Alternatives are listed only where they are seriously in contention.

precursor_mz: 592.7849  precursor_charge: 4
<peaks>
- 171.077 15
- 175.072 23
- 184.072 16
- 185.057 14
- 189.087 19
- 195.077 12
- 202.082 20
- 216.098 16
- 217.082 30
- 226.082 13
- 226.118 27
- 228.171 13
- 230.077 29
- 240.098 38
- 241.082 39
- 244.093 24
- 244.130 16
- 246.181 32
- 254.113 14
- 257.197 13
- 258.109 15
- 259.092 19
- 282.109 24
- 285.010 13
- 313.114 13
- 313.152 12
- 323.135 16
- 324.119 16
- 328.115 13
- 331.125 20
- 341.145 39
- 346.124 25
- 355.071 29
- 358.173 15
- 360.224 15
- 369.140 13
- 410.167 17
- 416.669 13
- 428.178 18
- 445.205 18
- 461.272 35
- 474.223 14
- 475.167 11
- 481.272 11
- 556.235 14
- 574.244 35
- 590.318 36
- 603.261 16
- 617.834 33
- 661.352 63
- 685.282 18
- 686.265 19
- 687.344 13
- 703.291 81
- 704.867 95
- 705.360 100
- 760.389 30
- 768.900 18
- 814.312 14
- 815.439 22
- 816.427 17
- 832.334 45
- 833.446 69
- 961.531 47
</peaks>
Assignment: no reliable match
Precursor neutral mass: 2367.110 Da

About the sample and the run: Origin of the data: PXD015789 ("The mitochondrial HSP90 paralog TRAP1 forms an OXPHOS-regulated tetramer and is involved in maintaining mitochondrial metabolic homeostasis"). Material from Homo sapiens was analysed. Recorded for this sample: strain: HEK293T; material: mitochondrial lysate pull-down. Protein digestion was performed with trypsin. Instrument: Q Exactive (fragmentation by HCD).